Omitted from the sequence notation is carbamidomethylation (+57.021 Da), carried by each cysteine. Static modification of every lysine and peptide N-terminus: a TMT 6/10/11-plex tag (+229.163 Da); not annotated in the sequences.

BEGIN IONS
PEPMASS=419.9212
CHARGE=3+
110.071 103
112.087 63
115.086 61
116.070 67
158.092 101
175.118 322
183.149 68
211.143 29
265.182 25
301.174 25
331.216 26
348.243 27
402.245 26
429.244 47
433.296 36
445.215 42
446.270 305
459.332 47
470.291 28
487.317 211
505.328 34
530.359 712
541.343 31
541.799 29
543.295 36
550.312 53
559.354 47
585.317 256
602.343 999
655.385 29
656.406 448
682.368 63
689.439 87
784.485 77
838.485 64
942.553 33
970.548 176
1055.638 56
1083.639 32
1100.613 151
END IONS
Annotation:
mz,ion
175.118,y1
446.270,y4
559.354,y5
656.406,y6
331.216,b1
487.317,b2
602.343,b3
970.548,b7
1083.639,b8
158.092,y1-NH3
429.244,y4-NH3
541.343,y5-H2O
470.291,b2-NH3
585.317,b3-NH3
682.368,b4-NH3
942.553,a7
1055.638,a8
183.149,internal-PI-CO
211.143,internal-PI
112.087,R-NH3 immonium
Match: TRDPITGLR [0.99]
Formula: C51[13C]4H97N16[15N]O16 | Share of listed intensity explained: 66% | Organism: Nematostella vectensis | Measured neutral mass: 1256.742 Da

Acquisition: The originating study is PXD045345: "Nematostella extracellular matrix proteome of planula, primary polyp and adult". The sample comes from Nematostella vectensis. Cleaved with trypsin. MS used: Q Exactive.